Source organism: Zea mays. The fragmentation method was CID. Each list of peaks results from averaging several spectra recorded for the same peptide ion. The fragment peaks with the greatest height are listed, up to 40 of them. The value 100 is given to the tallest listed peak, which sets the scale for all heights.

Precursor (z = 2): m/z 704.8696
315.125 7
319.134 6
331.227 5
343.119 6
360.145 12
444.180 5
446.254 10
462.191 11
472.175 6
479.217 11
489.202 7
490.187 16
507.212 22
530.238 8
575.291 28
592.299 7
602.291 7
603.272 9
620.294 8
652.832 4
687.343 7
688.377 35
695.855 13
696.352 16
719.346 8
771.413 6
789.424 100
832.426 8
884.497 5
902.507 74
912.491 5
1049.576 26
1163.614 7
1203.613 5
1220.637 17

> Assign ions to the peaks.
* 331.23 = y3 +AIK
* 446.25 = y4 +D
* 575.29 = y5 +E
* 688.38 = y6 +L
* 789.42 = y7 +T
* 902.51 = y8 +L
* 1049.58 = y9 +F
* 1163.61 = y10 +N
* 1220.64 = y11 +G
* 360.15 = b4
* 507.21 = b5 +F
* 620.29 = b6 +L
* 771.41 = y7-H2O
* 884.50 = y8-H2O
* 1203.61 = y11-NH3
* 652.83 = y12-NH3 2+
* 343.12 = b4-NH3
* 489.20 = b5-H2O
* 490.19 = b5-NH3
* 602.29 = b6-H2O
* 603.27 = b6-NH3
* 479.22 = a5
* 592.30 = a6
* 695.86 = precursor-H2O 2+
* 696.35 = precursor-NH3 2+
* 319.13 = int GNF

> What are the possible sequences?
STGNFLTLEDAIK
Estimated probability: 99%